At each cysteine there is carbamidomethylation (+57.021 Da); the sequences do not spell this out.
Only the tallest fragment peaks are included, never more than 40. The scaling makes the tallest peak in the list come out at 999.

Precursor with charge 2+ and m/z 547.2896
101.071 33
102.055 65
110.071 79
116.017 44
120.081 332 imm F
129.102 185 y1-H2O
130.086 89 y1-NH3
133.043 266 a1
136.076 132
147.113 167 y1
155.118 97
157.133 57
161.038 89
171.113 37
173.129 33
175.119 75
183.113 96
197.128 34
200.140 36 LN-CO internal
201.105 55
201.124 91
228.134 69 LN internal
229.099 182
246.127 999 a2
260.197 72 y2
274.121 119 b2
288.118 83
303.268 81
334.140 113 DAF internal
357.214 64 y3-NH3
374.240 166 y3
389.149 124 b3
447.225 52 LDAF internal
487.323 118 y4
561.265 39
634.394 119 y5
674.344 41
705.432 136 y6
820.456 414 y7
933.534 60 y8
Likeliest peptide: CLDAFLNLK 99%
PTMs: only the fixed ones; Formula: C49H80N12O14S; Precursor error: +0.8 ppm; Backbone bonds with an ion: 8 of 8; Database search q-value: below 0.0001; From protein: Glutathione S-transferase Mu 5 (GSTM5, P46439); Position in protein: 174-182; Species: Homo sapiens

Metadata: The sample originates from Homo sapiens. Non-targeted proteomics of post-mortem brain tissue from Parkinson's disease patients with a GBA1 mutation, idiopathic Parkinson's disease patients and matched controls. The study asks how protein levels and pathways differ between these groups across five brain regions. Recorded for this sample: material: brain tissue; clinical group: idiopathic Parkinson's disease. The sample was digested using trypsin. Instrument = Q Exactive HF; fragmentation = HCD.